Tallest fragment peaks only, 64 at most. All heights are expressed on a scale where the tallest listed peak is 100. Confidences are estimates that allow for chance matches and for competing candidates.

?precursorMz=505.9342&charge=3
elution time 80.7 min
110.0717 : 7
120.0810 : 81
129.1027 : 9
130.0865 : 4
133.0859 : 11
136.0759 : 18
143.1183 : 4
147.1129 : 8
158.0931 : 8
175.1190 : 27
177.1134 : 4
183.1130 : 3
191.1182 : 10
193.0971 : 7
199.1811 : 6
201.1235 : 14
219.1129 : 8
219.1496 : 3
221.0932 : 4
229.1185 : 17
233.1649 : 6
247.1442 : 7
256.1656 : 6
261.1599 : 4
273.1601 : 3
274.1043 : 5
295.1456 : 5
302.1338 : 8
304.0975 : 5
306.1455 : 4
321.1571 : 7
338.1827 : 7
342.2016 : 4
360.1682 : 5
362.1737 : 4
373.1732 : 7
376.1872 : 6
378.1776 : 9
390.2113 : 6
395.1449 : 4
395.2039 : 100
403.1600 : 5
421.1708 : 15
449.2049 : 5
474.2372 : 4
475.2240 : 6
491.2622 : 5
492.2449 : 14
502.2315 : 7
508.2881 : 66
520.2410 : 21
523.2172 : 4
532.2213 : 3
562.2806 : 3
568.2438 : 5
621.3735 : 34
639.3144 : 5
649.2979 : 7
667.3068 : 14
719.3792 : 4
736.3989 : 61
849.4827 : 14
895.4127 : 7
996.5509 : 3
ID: FASDVFIDLLGYR, probability 0.99
Molecular formula: C72H106N16O20
Theoretical neutral mass: 1514.7769 Da
Precursor mass error: +2.5 ppm
Measured neutral mass: 1514.781 Da
Stretches of unproven order: F1-A2
Fragment assignments: 175.1190: y1, 338.1827: y2, 395.2039: y3, 508.2881: y4, 621.3735: y5, 736.3989: y6, 849.4827: y7, 996.5509: y8, 219.1129: b2, 306.1455: b3, 421.1708: b4, 520.2410: b5, 667.3068: b6, 895.4127: b8, 158.0931: y1-NH3, 321.1571: y2-NH3, 378.1776: y3-NH3, 491.2622: y4-NH3, 719.3792: y6-NH3, 403.1600: b4-H2O, 502.2315: b5-H2O, 649.2979: b6-H2O, 191.1182: a2, 492.2449: a5, 639.3144: a6, 193.0971: GY-CO internal, 201.1235: ID-CO internal, 219.1496: VF-CO internal, 221.0932: GY internal, 229.1185: ID internal, 233.1649: FI-CO internal, 247.1442: VF internal, 261.1599: FI internal, 274.1043: ASD internal, 302.1338: SDV internal, 342.2016: IDL internal, 362.1737: DVF internal, 373.1732: ASDV internal, 376.1872: FID internal, 449.2049: SDVF internal, 120.0810: imm F, 136.0759: imm Y

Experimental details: The sample was sourced from Maribacter sp. MAR_2009_72. Experimental condition: strain: MAR_2009_72 (DSM 29384); material: cells; medium: HaHa_100V with 0.3 g/L casamino acids; treatment: galactose; dose: 2 g/L; time: harvest at OD600 0.25. Proteolytic enzyme: trypsin. Instrument: Q Exactive HF; fragmentation: HCD.